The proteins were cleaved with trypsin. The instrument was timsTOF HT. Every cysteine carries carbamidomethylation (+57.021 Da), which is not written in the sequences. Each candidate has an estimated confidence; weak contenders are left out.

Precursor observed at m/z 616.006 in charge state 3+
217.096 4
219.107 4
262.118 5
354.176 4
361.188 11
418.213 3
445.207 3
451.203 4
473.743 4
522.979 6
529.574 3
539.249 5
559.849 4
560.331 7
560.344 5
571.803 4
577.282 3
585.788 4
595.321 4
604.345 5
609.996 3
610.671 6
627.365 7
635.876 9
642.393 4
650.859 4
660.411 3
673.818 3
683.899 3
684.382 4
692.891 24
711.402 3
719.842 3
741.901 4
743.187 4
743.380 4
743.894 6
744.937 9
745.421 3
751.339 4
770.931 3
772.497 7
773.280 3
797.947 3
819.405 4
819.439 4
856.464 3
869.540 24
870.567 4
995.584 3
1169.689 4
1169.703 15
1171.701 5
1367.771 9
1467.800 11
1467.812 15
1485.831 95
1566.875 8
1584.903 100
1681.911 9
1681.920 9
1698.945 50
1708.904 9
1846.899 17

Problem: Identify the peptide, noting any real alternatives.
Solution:
- FNVTNTGDKPLVLSNVK (99%)

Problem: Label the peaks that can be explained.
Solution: 262.118 (b2), 361.188 (b3), 445.207 (b4-NH3), 560.344 (y5), 585.788 (b11-NH3++), 609.996 (prec-H2O+++), 627.365 (y12-NH3++), 635.876 (y12++), 642.393 (y6-NH3), 683.899 (y13-H2O++), 684.382 (y13-NH3++), 692.891 (y13++), 743.894 (b14++), 772.497 (y7), 869.540 (y8), 1169.689 (y11), 1367.771 (y13-NH3), 1467.812 (y14-H2O), 1485.831 (y14), 1566.875 (y15-H2O), 1584.903 (y15), 1681.911 (b16-H2O), 1698.945 (y16)

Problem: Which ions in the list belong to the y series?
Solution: y5, y7, y8, y11, y12, y13, y14, y15 and y16.

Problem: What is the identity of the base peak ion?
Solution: You are looking at y15 at m/z 1584.903, which corresponds to the last 15 residues (VTNTGDKPLVLSNVK), charge 1+.

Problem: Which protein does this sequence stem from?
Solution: DUF1573 domain-containing protein (D1631_06725, A0A3M7TDI0), residues 44 to 60; the same sequence is also encoded elsewhere (other genes: 1).